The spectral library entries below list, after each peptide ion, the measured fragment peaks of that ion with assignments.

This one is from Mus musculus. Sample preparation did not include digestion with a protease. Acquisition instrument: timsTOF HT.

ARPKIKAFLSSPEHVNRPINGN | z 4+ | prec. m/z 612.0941
347.741   33 = b6²⁺; 374.254   37 = b7-H2O²⁺; 383.262   26 = b7²⁺; 442.796   16; 453.295   23 = b4; 456.796   46 = b8²⁺;
457.291   29; 510.773   41 = y9²⁺; 513.339   52 = b9²⁺; 514.260   18 = y5; 521.631   34 = b14³⁺; 538.383   33 = a5;
548.365   15 = b5-H2O; 566.375   44 = b5; 583.405   21; 591.364   18 = b11-H2O²⁺; 600.372   39 = b11²⁺; 600.846   15;
607.839   100 = precursor-NH3⁴⁺; 608.088   99 = precursor-NH3⁴⁺ 13C; 623.817   32 = y11²⁺; 667.834   20; 694.477   29 = b6; 702.338   20 = y13-NH3²⁺;
705.755   18; 710.849   59 = y13²⁺; 713.421   37 = b13²⁺; 713.917   43 = b13²⁺ 13C; 714.434   15; 715.080   22;
752.763   17 = b20³⁺; 753.095   25 = b20³⁺ 13C; 758.879   20 = y14-NH3²⁺; 767.393   56 = y14²⁺; 772.776   17; 784.406   89 = y7;
840.928   59 = y15²⁺; 876.447   36 = y16²⁺; 883.474   41 = y8; 1020.536   16 = y9
Chance of being right: 99%

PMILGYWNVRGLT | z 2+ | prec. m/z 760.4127
201.106   10 = a2; 229.102   31 = b2; 231.102   5; 342.185   84 = b3; 344.180   6; 427.274   20 = a4;
446.273   23 = y4; 455.268   47 = b4; 457.265   5; 457.279   5; 484.295   13 = a5; 512.292   25 = b5;
534.274   5; 545.337   15 = y5; 615.827   8 = b10²⁺; 644.344   23 = b11²⁺; 646.353   11; 647.357   19 = a6;
659.382   51 = y6; 675.354   25 = b6; 681.911   5; 686.881   14; 687.875   8; 700.878   28 = b12²⁺;
718.677   8; 746.948   5; 751.903   17 = precursor-NH3²⁺; 819.165   5; 845.461   75 = y7; 849.094   5;
861.426   9 = b7; 892.110   5; 946.490   5; 1008.525   41 = y8; 1018.519   6; 1028.512   4;
1065.548   100 = y9; 1107.549   5; 1178.630   59 = y10; 1291.716   27 = y11
Chance of being right: 99%